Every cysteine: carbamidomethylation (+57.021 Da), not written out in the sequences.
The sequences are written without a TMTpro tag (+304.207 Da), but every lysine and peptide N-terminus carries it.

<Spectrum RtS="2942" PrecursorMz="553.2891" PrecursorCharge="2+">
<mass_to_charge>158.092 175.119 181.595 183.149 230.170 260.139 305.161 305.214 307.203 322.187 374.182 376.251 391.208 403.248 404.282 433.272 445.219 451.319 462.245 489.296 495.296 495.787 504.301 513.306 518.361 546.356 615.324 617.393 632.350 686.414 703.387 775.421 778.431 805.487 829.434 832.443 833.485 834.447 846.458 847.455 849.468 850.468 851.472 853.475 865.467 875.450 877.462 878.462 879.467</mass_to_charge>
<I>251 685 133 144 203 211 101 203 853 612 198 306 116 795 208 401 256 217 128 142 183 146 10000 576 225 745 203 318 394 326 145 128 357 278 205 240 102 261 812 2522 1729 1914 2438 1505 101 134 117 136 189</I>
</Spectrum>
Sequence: AGLAS[+79.9663]FR (99%)
Formula: C40[13C]7H78N11[15N]2O15P
Monoisotopic mass: 1104.5654 Da
Mass error: -1.5 ppm
Bonds covered: 6 of 6
Protein: Obscurin (Obscn, A2AAJ9)
Organism: Mus musculus
Observed mass: 1104.564 Da
Labelled peaks:
- 504.301: parent-H3PO4(2+)
- 546.356: b3
- 175.119: y1
- 322.187: y2
- 433.272: b2
- 632.350: y6-H3PO4
- 686.414: b5-H3PO4
- 617.393: b4
- 376.251: b1
- 158.092: y1-NH3
- 518.361: a3
- 305.214: intact tag
- 462.245: y4-H3PO4
- 391.208: y3-H3PO4
- 833.485: b6-H3PO4
- 305.161: y2-NH3

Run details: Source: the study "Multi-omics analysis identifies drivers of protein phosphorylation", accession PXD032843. Source species: Mus musculus. Recorded for this sample: strain: Collaborative Cross strains (mixed in multiplex); material: heart; treatment: fasted 6 hours; extract: Fe-NTA phosphopeptide enrichment; multiplexed samples: male and female mice of 58 Collaborative Cross strains plus pooled reference. Protease for the digest: trypsin. The peptide ions were fragmented by HCD.